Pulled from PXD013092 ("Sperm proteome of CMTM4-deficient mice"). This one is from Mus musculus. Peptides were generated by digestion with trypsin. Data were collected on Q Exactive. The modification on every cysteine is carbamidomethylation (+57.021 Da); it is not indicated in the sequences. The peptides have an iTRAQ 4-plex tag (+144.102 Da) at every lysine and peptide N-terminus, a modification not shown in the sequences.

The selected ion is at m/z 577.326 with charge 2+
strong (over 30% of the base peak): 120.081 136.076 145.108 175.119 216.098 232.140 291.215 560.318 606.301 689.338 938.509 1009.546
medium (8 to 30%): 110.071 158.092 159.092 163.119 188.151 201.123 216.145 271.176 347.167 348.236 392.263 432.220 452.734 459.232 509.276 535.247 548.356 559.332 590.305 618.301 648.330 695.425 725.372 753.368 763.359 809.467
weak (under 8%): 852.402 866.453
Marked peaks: 175.12 -> y(1); 548.36 -> y(4); 695.43 -> y(5); 809.47 -> y(6); 938.51 -> y(7); 216.15 -> b(1); 459.23 -> b(3); 606.30 -> b(4); 753.37 -> b(5); 866.45 -> b(6); 158.09 -> y(1)-NH3; 271.18 -> y(2)-NH3; 188.15 -> a(1); 725.37 -> a(5); 120.08 -> imm F; 145.11 -> cleaved tag
Call: AENFFILR (confidence 0.99)
PTMs: only the fixed ones
Chemical formula: C52[13C]3H84N13[15N]O13
Theoretical neutral mass: 1152.6413 Da
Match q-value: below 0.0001
Protein: Actin-related protein 2/3 complex subunit 4 (Arpc4, P59999)